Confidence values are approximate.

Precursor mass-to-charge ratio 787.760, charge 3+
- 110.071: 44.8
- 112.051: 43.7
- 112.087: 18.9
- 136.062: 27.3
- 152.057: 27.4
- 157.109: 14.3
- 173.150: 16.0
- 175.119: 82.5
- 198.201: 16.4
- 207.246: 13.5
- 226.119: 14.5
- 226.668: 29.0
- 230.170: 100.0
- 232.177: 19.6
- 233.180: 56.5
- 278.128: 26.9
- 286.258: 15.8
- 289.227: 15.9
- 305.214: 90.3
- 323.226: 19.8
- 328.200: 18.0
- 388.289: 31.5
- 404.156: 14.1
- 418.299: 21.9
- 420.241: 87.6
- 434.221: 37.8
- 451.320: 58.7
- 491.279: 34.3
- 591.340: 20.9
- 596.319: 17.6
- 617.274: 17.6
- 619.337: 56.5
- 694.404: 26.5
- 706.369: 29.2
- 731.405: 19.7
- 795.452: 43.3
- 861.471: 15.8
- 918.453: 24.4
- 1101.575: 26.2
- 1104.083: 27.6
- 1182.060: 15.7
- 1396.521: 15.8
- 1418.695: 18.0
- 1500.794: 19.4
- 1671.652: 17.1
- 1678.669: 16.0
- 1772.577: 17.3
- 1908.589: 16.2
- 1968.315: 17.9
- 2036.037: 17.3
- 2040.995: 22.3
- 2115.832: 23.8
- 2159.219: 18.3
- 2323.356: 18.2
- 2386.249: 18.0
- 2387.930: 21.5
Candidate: (tmtpro)-DAQSPDESK(tmtpro)TNEK(tmtpro) - 0.99
PTMs: a TMTpro tag on the N-terminus, a TMTpro tag on K9 and a TMTpro tag on K13; Elemental formula: C81[13C]21H168N20[15N]6O36; Explained intensity: 29%; Bond coverage: 8 of 12; Organism: Homo sapiens
Matched peaks: 305.21 = tag ion | 420.24 = b1 | 451.32 = y1 | 619.34 = b3 | 795.45 = y4 | 491.28 = b2 | 706.37 = b4 | 694.40 = y3 | 918.45 = b6 | 591.34 = a3

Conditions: The origin of the sample is Homo sapiens. Sample details: strain: LNCaP; material: nuclear lysate. Protein cleavage by trypsin. The instrument in this experiment was Orbitrap Exploris 480; ions were fragmented by HCD.